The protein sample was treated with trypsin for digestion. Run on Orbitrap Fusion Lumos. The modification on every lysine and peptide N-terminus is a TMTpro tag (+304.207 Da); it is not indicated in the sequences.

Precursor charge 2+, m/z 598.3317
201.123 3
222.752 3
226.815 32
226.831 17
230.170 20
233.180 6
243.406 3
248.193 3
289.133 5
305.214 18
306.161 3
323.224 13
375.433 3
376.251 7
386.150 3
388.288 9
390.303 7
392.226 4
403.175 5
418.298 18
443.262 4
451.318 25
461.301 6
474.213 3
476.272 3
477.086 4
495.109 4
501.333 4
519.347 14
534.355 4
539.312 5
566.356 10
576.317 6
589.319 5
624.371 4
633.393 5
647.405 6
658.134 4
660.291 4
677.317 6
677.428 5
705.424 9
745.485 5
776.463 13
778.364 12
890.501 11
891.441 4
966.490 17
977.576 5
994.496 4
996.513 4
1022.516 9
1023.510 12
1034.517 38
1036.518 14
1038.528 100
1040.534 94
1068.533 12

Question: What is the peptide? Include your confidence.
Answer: {"LTWANMR": "firm"}

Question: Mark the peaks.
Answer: 306.161 [y2], 677.317 [y5], 778.364 [y6], 418.298 [b1], 519.347 [b2], 705.424 [b3], 776.463 [b4], 890.501 [b5], 289.133 [y2-NH3], 403.175 [y3-NH3], 474.213 [y4-NH3], 660.291 [y5-NH3], 501.333 [b2-H2O], 390.303 [a1], 677.428 [a3], 589.319 [precursor-H2O²⁺], 305.214 [cleaved tag]

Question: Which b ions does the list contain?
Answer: b1, b2, b3, b4 and b5.

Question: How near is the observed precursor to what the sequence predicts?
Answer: From the calculated m/z, 598.3325, an error of -1.3 ppm follows.